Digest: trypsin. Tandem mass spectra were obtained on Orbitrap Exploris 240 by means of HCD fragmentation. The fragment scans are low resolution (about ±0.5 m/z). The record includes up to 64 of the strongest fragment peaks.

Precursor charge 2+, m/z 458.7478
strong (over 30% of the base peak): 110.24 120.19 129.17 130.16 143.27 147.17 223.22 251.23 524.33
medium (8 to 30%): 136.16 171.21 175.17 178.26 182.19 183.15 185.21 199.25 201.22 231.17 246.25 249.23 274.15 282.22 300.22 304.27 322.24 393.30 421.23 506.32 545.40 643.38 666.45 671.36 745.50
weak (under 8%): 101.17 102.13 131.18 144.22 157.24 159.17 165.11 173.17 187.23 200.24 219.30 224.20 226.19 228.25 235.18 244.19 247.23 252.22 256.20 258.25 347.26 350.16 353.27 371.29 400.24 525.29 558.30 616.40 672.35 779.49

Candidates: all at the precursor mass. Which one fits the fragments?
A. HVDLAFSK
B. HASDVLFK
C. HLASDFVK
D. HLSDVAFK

HLASDFVK (C). Ion types: b and y; matched: 3 for A, 3 for B, 9 for C and 4 for D.

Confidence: 99%
Identified fragments: 147.17 -> y1, 246.25 -> y2, 393.30 -> y3, 666.45 -> y6, 779.49 -> y7, 251.23 -> b2, 322.24 -> b3, 524.33 -> b5, 671.36 -> b6, 129.17 -> y1-H2O, 130.16 -> y1-NH3, 228.25 -> y2-H2O, 304.27 -> b3-H2O, 506.32 -> b5-H2O, 223.22 -> a2, 643.38 -> a6, 120.19 -> imm F, 525.29 -> b5 M+1, 672.35 -> b6 M+1